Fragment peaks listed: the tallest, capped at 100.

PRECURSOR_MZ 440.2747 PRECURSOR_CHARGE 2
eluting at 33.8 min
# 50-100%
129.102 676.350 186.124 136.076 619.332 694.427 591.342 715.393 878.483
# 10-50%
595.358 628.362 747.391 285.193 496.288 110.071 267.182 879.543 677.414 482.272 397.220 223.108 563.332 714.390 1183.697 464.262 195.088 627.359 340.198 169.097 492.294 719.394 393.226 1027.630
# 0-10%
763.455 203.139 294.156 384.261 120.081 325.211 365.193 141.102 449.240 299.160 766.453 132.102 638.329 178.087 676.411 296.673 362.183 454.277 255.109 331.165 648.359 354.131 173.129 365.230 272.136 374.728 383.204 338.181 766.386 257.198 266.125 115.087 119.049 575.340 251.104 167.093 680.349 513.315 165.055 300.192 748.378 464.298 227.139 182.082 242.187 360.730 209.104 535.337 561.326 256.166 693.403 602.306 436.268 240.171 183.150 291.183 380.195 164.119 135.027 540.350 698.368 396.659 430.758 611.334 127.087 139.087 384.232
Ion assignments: y1 +L = 132.102, y2 +A = 203.139, y3 +H = 340.198, y4 +G = 397.220, y5 +V = 496.288, y6 +V = 595.358, y7 +V = 694.427, b2 +GK = 186.124, b3 +V = 285.193, b4 +V = 384.261, b6 +VG = 540.350, b7 +H = 677.414, b8^2 +A = 374.728, b2-17 = 169.097, b3-18 = 267.182, a3 = 257.198, prec = 879.543, int(VVG) = 256.166, int(GHA) = 266.125, int(VGH) = 294.156, int(VGHA) = 365.193, int(VVGH) = 393.226, H immonium = 110.071
Candidate sequences:
1. GKVVVGHAL, probability 0.99
Calculated monoisotopic mass: 878.5338 Da
Explained intensity: 30%
Backbone bonds with an ion: 7 of 8
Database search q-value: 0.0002
Protein match: Apoptosis-enhancing nuclease (AEN, Q8WTP8)
Location: 187-195
Measured neutral mass: 878.535 Da
Likely also present: YSNGRPAL (2+, m/z 439.23): b2 = 251.104, y3 = 300.192, y5 = 513.315, y6 = 627.359, y7 = 714.390

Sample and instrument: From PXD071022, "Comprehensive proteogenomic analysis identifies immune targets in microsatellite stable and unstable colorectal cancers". Source organism: Homo sapiens. Recorded for this sample: material: primary tumor tissue (colon); clinical group: colorectal adenocarcinoma; extract: HLA class I peptides (W6/32 immunoprecipitation). No protease was added before measurement. Acquisition was done on Orbitrap Ascend.